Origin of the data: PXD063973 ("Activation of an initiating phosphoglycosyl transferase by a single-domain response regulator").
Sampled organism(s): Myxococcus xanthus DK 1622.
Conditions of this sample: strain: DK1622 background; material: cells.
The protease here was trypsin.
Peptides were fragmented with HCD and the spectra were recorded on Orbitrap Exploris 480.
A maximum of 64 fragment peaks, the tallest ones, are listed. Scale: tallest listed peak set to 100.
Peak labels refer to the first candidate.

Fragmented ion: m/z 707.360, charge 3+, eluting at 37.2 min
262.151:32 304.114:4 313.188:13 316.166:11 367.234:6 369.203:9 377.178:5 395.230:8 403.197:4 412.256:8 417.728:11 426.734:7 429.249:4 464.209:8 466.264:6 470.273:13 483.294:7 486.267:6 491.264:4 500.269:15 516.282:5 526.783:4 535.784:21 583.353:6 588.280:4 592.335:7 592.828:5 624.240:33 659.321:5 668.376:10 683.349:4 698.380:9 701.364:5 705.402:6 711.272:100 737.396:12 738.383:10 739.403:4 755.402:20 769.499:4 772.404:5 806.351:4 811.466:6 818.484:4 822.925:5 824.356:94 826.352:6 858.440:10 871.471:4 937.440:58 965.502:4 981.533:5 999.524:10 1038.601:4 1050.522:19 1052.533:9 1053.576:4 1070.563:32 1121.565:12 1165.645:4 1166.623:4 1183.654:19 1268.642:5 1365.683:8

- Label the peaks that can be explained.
  y_2 +SR (262.15), y_3 +D (377.18), y_4 +S (464.21), y_5 +C(cam) (624.24), y_6 +S (711.27), y_7 +L (824.36), y_8 +I (937.44), y_9 +I (1050.52), y_10 +A (1121.57), y_12 +PF (1365.68), y_12²⁺ (683.35), b_3 +QAL (313.19), b_4 +V (412.26), b_5 +A (483.29), b_7 +GQ (668.38), b_8 +S (755.40), b_10 +PF (999.52), b_11 +A (1070.56), b_12 +I (1183.65), y_5-NH3²⁺ (304.11), y_7-H2O (806.35), b_4-NH3 (395.23), b_5-NH3 (466.26), b_8-H2O (737.40), b_8-NH3 (738.38), b_12-H2O (1165.65), b_12-NH3 (1166.62), prec-H2O³⁺ (701.36), internal PFA (316.17), internal SPFA (403.20), internal PFAI (429.25)

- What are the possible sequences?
  QALVAGQSPFAIILSC(cam)SDSR [90%]

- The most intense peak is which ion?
  That's y_6 at m/z 711.272, in other words the last 6 residues (SCSDSR), charge 1+.

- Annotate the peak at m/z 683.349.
  m/z 683.349 corresponds to y_12²⁺, i.e. the last 12 residues (PFAIILSCSDSR), charge 2+.